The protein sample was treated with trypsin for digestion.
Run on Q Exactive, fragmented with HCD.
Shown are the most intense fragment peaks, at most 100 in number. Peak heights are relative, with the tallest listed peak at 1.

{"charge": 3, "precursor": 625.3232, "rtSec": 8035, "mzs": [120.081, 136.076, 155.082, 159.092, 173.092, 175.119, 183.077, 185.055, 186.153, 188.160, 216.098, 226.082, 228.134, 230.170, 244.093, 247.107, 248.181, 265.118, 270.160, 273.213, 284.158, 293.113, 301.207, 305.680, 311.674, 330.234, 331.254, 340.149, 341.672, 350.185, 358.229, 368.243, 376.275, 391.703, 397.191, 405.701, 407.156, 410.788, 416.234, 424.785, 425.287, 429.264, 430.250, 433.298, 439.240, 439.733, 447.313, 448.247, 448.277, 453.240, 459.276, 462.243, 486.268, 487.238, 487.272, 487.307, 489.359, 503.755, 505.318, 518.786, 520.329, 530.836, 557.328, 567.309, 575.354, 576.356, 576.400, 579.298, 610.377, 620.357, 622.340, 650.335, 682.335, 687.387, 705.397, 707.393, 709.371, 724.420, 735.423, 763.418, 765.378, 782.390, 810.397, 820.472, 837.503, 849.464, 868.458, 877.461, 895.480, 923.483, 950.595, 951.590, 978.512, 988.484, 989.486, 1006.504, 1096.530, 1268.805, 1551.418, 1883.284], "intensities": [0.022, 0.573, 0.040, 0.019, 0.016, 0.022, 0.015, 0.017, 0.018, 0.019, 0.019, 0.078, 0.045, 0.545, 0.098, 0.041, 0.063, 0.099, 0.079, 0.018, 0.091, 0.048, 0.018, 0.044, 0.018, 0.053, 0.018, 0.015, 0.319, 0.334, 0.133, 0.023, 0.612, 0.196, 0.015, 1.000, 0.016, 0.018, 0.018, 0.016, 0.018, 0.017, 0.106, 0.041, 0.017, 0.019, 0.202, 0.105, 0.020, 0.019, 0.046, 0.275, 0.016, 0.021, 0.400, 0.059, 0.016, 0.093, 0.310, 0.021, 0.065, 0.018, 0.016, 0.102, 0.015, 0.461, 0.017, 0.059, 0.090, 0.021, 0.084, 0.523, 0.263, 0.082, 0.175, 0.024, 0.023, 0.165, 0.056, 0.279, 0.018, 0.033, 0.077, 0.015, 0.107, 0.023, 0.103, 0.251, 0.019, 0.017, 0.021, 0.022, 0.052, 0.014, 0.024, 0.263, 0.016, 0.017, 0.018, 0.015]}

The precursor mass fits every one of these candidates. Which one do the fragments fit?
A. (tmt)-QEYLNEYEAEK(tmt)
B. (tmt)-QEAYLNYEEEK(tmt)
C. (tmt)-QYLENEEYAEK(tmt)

A.

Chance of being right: 99%
Matched peaks: y1 at 376.275 | imm Y at 136.076 | intact tag at 230.170 | b3 at 650.335 | y3 at 576.356 | b2 at 487.272 | y2 at 505.318 | b4 at 763.418 | b6 at 1006.504 | b5 at 877.461 | y4 at 705.397 | b1 at 358.229 | y5 at 868.458 | internal EY-CO at 265.118 | internal NE at 244.093 | a3 at 622.340 | y4-H2O at 687.387 | internal NE-H2O at 226.082 | y2-H2O at 487.307 | a4 at 735.423 | a1 at 330.234 | a6 at 978.512 | internal EY at 293.113 | a2 at 459.276 | internal LN at 228.134 | b6-NH3 at 989.486 | a5 at 849.464 | internal NE-CO at 216.098 | internal NEY at 407.156 | b6-H2O at 988.484
Apparently also in the isolation window: (tmt)-AEHDQLLLNYAK(tmt) (3+, m/z 625.03): b2 at 430.250 | y2 at 447.313 | b3 at 567.309 | y3 at 610.377 | b4 at 682.335 | y4 at 724.420 | b5 at 810.397 | y5 at 837.503 | b6 at 923.483